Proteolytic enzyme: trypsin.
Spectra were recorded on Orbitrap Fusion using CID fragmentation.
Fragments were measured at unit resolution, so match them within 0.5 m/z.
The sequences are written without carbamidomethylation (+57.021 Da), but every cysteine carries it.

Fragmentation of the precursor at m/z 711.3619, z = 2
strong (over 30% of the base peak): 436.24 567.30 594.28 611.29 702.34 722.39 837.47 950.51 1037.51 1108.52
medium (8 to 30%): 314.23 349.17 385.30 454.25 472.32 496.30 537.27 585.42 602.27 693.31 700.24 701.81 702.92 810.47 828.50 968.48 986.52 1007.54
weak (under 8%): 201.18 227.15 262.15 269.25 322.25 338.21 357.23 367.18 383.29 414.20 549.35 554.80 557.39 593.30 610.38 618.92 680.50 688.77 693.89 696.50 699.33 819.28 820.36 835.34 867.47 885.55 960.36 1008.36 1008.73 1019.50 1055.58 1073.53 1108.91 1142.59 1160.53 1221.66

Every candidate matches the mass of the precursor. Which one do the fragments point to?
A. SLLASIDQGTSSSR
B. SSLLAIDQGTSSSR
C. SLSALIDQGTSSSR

SLLASIDQGTSSSR, listed as A.

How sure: 99%
Marked peaks:
y8+ 837.47
y10+ 1037.51
p-H2O++ 702.34
y6+ 594.28
y4+ 436.24
b6-H2O+ 567.30
y7+ 722.39
y9+ 950.51
y12++ 611.29
y11+ 1108.52
b3+ 314.23
b8+ 828.50
y3+ 349.17
b6+ 585.42
y5+ 537.27
b10+ 986.52
b4+ 385.30
b5-H2O+ 454.25
b10-H2O+ 968.48
b8-H2O+ 810.47
b5+ 472.32
b11-H2O+ 1055.58
b11+ 1073.53
y2+ 262.15
y10-H2O+ 1019.50
b9+ 885.55
y8-NH3+ 820.36
y12+ 1221.66
y11++ 554.80
b4-H2O+ 367.18
b9-H2O+ 867.47
y8-H2O+ 819.28
b12+ 1160.53
a6+ 557.39
a4+ 357.23
b2+ 201.18
b12-H2O+ 1142.59